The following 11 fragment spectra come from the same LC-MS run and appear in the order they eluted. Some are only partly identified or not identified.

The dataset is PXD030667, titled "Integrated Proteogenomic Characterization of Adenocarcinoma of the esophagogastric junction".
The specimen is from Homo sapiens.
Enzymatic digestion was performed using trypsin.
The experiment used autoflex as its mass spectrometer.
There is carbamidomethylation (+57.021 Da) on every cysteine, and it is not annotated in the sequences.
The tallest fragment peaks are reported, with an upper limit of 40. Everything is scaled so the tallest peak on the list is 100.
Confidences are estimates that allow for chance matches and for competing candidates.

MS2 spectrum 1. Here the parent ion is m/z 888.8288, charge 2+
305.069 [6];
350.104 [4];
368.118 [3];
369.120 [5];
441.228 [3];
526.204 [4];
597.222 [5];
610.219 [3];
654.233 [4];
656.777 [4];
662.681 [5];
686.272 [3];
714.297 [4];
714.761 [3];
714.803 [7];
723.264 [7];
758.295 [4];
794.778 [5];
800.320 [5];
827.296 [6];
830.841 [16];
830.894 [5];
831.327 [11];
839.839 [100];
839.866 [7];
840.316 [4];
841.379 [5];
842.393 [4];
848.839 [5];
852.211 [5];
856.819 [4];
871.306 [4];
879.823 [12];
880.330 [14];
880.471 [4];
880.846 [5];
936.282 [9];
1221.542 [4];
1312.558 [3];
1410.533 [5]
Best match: HDDGTQS[+79.9663]DSENAGAHR
Est. probability: 50%
Other possibilities: HDDGT[+79.9663]QSDSENAGAHR, probability 10%
Same sequence; the site is what is uncertain.
Annotated peaks under the best match: 839.839 precursor-H3PO4 2+; 880.330 precursor-NH3 2+; 879.823 precursor-H2O 2+; 936.282 b_8; 723.264 b_7-H3PO4; 841.379 y_8; 350.104 b_3-H2O; 368.118 b_3

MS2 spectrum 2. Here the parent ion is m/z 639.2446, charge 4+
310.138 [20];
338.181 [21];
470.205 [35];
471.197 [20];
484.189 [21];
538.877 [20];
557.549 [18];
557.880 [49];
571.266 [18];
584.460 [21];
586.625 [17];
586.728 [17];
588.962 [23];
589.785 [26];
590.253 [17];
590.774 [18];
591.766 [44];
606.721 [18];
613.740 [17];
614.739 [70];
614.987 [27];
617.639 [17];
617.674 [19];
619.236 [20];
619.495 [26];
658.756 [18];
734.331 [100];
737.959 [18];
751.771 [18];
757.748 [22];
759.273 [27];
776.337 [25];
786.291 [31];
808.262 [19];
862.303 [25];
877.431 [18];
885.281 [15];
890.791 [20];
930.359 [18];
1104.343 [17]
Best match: NSDRS[+79.9663]EDGYHSDGDYGEHDYR
Est. probability: 40%
Other possibilities: NS[+79.9663]DRSEDGYHSDGDYGEHDYR, probability 40%
Same sequence; the site is what is uncertain.
Annotated peaks under the best match: 614.739 precursor-H3PO4 4+; 470.205 y_7 2+; 786.291 b_7-H3PO4; 759.273 b_14-H3PO4 2+; 614.987 precursor-H3PO4 4+ iso1; 776.337 y_6; 588.962 y_19 4+; 338.181 y_2; 484.189 y_12 3+; 808.262 b_14 2+; 557.549 y_14 3+; 1104.343 b_9; 613.740 y_10 2+

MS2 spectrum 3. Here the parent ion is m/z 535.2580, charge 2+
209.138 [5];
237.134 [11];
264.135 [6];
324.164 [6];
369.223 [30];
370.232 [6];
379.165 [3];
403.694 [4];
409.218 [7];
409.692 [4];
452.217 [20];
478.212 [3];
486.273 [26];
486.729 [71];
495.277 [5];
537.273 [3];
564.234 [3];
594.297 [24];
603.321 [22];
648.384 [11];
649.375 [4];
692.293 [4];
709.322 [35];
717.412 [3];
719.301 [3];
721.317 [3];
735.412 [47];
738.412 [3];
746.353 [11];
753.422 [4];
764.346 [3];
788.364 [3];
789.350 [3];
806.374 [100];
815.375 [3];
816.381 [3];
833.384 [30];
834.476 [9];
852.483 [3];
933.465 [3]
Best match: HVSPVT[+79.9663]PPR
Est. probability: 99%
Other possibilities: nothing close
Modifications: phosphorylation on T6
Molecular formula: C44H73N14O15P
Explained intensity: 39%
Annotated peaks: 735.412 y_7-H3PO4; 369.223 y_3; 833.384 y_7; 486.273 precursor-H3PO4 2+; 603.321 b_6-H3PO4; 237.134 b_2; 648.384 y_6-H3PO4; 746.353 y_6; 834.476 y_8-H3PO4; 324.164 b_3; 209.138 a_2; 815.375 y_7-H2O

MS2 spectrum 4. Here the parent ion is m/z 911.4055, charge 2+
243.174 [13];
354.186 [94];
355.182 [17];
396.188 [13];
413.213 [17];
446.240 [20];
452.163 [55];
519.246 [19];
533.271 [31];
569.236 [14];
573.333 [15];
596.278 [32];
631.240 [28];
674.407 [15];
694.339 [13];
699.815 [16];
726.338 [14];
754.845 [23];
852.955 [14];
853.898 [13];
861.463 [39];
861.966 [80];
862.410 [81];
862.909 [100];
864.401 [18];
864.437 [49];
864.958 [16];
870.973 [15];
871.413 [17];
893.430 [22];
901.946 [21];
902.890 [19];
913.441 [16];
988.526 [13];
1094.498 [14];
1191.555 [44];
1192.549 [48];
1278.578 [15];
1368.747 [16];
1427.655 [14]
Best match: SKT[+79.9663]FSPGPQSQYVCR
Est. probability: 40%
Other possibilities: S[+79.9663]KTFSPGPQSQYVCR, probability 35%; SKTFS[+79.9663]PGPQSQYVCR, probability 10%
Same sequence; the site is what is uncertain.
Annotated peaks under the best match: 862.909 precursor-H3PO4 2+ iso1; 862.410 precursor-H3PO4 2+; 1192.549 y_10 iso1; 1191.555 y_10; 596.278 y_10 2+; 533.271 b_5-H3PO4; 631.240 b_5; 754.845 y_13-H3PO4 2+; 446.240 b_4-H3PO4; 519.246 y_8 2+; 902.890 precursor-NH3 2+; 1278.578 y_11; 1094.498 y_9

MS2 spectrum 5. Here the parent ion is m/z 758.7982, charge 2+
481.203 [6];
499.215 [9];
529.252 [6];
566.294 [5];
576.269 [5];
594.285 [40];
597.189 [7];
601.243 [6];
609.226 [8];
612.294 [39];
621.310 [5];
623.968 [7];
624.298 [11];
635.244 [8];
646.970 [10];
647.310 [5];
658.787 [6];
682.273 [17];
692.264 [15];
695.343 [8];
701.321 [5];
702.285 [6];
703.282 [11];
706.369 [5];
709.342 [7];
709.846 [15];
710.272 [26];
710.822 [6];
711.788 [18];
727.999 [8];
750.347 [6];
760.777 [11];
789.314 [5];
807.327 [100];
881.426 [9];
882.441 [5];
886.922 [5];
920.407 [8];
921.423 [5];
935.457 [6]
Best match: SSSS[+79.9663]PALPTAGNCTS
Est. probability: 55%
Other possibilities: SSS[+79.9663]SPALPTAGNCTS, probability 15%; S[+79.9663]SSSPALPTAGNCTS, probability 10%; SS[+79.9663]SSPALPTAGNCTS, probability 10%
Same sequence; the site is what is uncertain.
Annotated peaks under the best match: 807.327 b_8; 612.294 b_7-H3PO4; 710.272 b_7; 682.273 a_7; 692.264 b_7-H2O; 499.215 b_6-H3PO4; 881.426 b_10-H3PO4; 920.407 y_9; 609.226 y_6; 597.189 b_6; 709.342 b_8-H3PO4; 789.314 b_8-H2O

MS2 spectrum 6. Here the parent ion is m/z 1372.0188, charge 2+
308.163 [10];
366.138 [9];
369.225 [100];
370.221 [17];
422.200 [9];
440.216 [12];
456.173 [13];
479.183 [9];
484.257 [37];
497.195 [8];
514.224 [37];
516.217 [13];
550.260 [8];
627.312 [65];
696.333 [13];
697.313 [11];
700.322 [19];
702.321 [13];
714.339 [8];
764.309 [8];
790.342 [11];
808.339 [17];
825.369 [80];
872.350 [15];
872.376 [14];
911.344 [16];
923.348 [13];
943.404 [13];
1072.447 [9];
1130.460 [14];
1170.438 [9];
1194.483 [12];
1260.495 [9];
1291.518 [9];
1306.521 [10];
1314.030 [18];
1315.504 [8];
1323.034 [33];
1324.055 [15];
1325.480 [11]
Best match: AGEQQLS[+79.9663]EPEDM[+15.9949]EMEAGDTDDPPR
Est. probability: 60%
Other possibilities: AGEQQLS[+79.9663]EPEDMEM[+15.9949]EAGDTDDPPR, probability 40%
Same sequence; the site is what is uncertain.
Annotated peaks under the best match: 369.225 y_3; 825.369 b_8-H3PO4; 627.312 b_6; 484.257 y_4; 514.224 b_5; 1323.034 precursor-H3PO4 2+; 700.322 y_6; 872.376 y_8; 1130.460 y_20-H3PO4 2+; 696.333 b_7-H3PO4; 923.348 b_8; 943.404 y_9; 1194.483 y_21-H3PO4 2+; 1170.438 y_20-H2O 2+; 1072.447 y_10; 497.195 b_5-NH3; 1315.504 y_12-NH3

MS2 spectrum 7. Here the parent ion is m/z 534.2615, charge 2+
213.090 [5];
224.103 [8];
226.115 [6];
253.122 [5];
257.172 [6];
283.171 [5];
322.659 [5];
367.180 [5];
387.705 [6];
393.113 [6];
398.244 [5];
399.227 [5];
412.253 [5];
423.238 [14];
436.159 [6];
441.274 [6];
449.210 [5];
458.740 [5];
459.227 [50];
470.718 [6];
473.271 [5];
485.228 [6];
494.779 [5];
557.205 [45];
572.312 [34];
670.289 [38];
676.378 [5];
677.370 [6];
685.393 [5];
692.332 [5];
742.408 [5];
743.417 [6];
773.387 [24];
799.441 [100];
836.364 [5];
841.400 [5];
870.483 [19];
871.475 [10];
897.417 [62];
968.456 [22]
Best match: VAGGLLGS[+79.9663]GTR
Est. probability: 60%
Other possibilities: VAGGLLGSGT[+79.9663]R, probability 40%
Same sequence; the site is what is uncertain.
Annotated peaks under the best match: 799.441 y_9-H3PO4; 897.417 y_9; 459.227 y_5-H3PO4; 557.205 y_5; 670.289 y_6; 572.312 y_6-H3PO4; 968.456 y_10; 870.483 y_10-H3PO4; 742.408 y_8-H3PO4; 685.393 y_7-H3PO4; 398.244 b_5; 449.210 y_9 2+

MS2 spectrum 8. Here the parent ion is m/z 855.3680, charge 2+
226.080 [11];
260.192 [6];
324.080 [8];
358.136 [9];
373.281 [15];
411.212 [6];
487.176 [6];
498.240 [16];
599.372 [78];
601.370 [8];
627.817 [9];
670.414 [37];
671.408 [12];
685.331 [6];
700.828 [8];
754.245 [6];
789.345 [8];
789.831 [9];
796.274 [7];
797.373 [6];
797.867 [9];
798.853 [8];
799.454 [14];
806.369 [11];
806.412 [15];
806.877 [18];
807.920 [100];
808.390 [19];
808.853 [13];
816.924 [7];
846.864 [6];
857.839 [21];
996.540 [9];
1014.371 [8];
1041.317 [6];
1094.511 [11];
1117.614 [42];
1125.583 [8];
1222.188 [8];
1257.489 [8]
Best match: NQDEES[+79.9663]QEAPELLK
Est. probability: 99%
Other possibilities: nothing close
Modifications: phosphorylation on S6
Molecular formula: C67H109N18O32P
Explained intensity: 44%
Annotated peaks: 599.372 y_5; 670.414 y_6; 806.877 precursor-H3PO4 2+ iso1; 373.281 y_3; 799.454 y_7; 806.369 precursor-H3PO4 2+; 1094.511 y_9; 226.080 b_2-NH3; 358.136 b_3; 627.817 y_11-H3PO4 2+; 996.540 y_9-H3PO4; 789.831 y_13-NH3 2+; 789.345 y_13-H2O 2+; 1125.583 y_10-H3PO4; 487.176 b_4; 846.864 precursor-NH3 2+; 260.192 y_2; 685.331 y_12-H3PO4 2+

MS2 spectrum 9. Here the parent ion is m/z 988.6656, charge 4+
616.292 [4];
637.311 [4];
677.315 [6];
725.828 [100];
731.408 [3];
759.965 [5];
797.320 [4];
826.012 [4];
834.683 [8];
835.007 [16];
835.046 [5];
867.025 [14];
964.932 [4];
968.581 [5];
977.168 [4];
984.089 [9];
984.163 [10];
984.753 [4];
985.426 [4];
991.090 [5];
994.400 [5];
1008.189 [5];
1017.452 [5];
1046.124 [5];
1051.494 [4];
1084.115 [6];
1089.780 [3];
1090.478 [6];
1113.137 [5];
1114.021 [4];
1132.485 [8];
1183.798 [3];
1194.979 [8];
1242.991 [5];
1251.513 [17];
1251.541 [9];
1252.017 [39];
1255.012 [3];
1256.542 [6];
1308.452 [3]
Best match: NDS[+79.9663]EEEERERDEEQEPPPLLPPPGTGEEAGPGGGDR
Est. probability: 60%
Other possibilities: nothing close
Annotated peaks: 725.828 y_16 2+; 1252.017 b_20 2+ iso1; 1251.513 b_20 2+; 867.025 b_21 3+; 984.163 precursor-H2O 4+; 834.683 b_20 3+; 1194.979 b_19 2+; 1256.542 y_14; 677.315 y_15 2+; 1113.137 b_29 3+; 1242.991 b_20-NH3 2+

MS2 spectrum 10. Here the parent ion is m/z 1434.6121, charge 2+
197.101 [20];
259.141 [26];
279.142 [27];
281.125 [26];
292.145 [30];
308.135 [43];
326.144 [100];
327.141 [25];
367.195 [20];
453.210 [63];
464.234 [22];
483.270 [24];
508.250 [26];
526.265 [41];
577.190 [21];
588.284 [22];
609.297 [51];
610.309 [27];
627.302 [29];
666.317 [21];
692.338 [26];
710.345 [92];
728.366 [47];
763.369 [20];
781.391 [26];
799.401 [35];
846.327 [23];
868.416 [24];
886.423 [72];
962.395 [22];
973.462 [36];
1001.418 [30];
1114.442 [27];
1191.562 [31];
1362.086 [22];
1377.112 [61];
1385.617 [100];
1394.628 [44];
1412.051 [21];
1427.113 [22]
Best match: SHTVTTTASSFAENFSTSSSS[+79.9663]FAYDR
Est. probability: 25%
Other possibilities: SHTVTTTASSFAENFSTSSS[+79.9663]SFAYDR, probability 20%; SHTVTTTASSFAENFSTSS[+79.9663]SSFAYDR, probability 15%; SHTVTTTASSFAENFSTS[+79.9663]SSSFAYDR, probability 15%
Same sequence; the site is what is uncertain.
Annotated peaks under the best match: 1385.617 precursor-H3PO4 2+; 326.144 b_3; 710.345 b_7-H2O; 886.423 b_9; 453.210 y_3; 609.297 b_6-H2O; 728.366 b_7; 308.135 b_3-H2O; 526.265 b_5; 973.462 b_10; 799.401 b_8; 1191.562 b_12; 1001.418 y_9-H3PO4; 627.302 b_6; 781.391 b_8-H2O; 508.250 b_5-H2O; 868.416 b_9-H2O; 197.101 a_2

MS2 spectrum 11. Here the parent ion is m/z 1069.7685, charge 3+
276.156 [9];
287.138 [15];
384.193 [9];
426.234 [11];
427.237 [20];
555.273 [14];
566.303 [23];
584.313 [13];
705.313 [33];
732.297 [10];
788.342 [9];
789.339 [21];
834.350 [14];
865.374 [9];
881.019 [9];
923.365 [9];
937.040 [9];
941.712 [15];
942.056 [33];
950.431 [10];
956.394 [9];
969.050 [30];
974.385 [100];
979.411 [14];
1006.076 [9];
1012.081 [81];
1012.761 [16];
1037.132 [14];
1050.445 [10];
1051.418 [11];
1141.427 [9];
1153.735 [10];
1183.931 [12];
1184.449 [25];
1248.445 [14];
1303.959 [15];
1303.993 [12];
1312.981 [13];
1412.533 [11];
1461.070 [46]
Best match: [+42.0106]-MLPSLQESM[+15.9949]DGDEKELES[+79.9663]SEEGGSAEER
Est. probability: 50%
Other possibilities: [+42.0106]-MLPSLQESM[+15.9949]DGDEKELESS[+79.9663]EEGGSAEER, probability 40%
Same sequence; the site is what is uncertain.
Annotated peaks under the best match: 974.385 y_26 3+; 1012.081 y_27 3+; 1461.070 y_26 2+; 705.313 y_7; 566.303 b_5-H2O; 287.138 b_2; 834.350 y_8; 555.273 int(PSLQE); 1248.445 y_22 2+; 584.313 b_5; 1303.993 y_23-NH3 2+; 1183.931 y_21 2+; 426.234 int(PSLQ); 1412.533 y_25 2+; 1050.445 y_10; 923.365 y_16 2+; 384.193 b_3